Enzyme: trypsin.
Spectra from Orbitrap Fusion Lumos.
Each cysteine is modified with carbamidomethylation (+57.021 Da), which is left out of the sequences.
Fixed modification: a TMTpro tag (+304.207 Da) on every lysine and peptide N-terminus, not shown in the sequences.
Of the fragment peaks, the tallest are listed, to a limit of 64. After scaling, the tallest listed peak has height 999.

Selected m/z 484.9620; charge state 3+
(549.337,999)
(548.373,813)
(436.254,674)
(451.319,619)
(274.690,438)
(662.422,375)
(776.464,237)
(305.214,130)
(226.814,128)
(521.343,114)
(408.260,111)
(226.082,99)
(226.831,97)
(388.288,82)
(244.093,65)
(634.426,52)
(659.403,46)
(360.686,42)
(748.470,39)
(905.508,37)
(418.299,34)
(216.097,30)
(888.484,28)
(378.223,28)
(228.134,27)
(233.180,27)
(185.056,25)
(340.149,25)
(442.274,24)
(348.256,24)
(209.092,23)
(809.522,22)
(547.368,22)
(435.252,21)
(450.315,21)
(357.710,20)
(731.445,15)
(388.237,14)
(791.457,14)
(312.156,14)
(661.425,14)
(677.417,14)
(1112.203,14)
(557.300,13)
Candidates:
1. MLINEPK, probability 0.98
Mods: only the fixed ones
Theoretical neutral mass: 1451.8667 Da
Neutral mass: 1451.864 Da
Order not shown by the fragments: none
Assignments:
- internal NE-CO, 216.097
- internal NE-H2O, 226.082
- internal IN, 228.134
- internal NE, 244.093
- y2^2+, 274.690
- intact tag, 305.214
- a1, 408.260
- b1, 436.254
- y1, 451.319
- a2, 521.343
- y2, 548.373
- b2, 549.337
- a3, 634.426
- y3-H2O, 659.403
- b3, 662.422
- y3, 677.417
- a4, 748.470
- b4, 776.464
- y4, 791.457
- b5-NH3, 888.484
- b5, 905.508